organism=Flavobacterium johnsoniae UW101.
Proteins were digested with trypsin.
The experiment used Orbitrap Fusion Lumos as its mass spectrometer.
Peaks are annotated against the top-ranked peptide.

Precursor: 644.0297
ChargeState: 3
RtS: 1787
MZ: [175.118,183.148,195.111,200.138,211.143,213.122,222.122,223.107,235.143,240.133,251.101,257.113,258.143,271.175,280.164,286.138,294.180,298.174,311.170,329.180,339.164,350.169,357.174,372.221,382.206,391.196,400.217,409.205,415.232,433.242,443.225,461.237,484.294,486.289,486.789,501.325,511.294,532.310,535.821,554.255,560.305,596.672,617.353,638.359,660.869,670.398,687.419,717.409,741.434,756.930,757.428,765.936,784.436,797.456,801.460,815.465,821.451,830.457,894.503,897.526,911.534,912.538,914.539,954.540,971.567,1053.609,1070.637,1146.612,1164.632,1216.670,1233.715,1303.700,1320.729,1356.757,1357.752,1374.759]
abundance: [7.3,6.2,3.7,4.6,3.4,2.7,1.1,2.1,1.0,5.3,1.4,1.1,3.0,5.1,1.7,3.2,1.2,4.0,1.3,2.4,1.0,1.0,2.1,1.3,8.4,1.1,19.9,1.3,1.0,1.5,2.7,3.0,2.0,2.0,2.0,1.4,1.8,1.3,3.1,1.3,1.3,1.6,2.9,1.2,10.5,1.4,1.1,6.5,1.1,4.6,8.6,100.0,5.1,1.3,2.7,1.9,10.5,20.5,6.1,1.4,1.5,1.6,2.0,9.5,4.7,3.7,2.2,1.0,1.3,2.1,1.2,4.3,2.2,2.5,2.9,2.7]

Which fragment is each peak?
175.118 y1; 183.148 internal PL-CO; 200.138 internal AK; 211.143 internal PL; 223.107 internal SY-CO; 240.133 b5-H2O++; 251.101 internal SY; 258.143 internal KE; 271.175 b3; 280.164 internal PLS-H2O; 298.174 internal PLS; 311.170 internal AKE-H2O; 329.180 internal AKE; 350.169 internal SYV; 372.221 a4; 382.206 b4-H2O; 400.217 b4; 433.242 internal YVGI; 461.237 internal PLSY; 484.294 y4-NH3; 486.289 y9++; 486.789 y9++ isotope; 501.325 y4; 535.821 y10++; 560.305 internal PLSYV; 596.672 y16+++; 617.353 y11++; 638.359 precursor-NH3+++; 660.869 y12++; 670.398 y6-NH3; 687.419 y6; 717.409 y13++; 756.930 y14-H2O++; 757.428 y14-NH3++; 765.936 y14++; 784.436 y7-NH3; 801.460 y7; 821.451 y15-H2O++; 830.457 y15++; 894.503 y16++; 897.526 y8-NH3; 914.539 y8; 954.540 y9-NH3; 971.567 y9; 1053.609 y10-NH3; 1070.637 y10; 1216.670 y11-NH3; 1303.700 y12-NH3; 1320.729 y12

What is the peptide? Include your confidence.
AAKEPLSYVGINSVGLRR
Match confidence: 0.99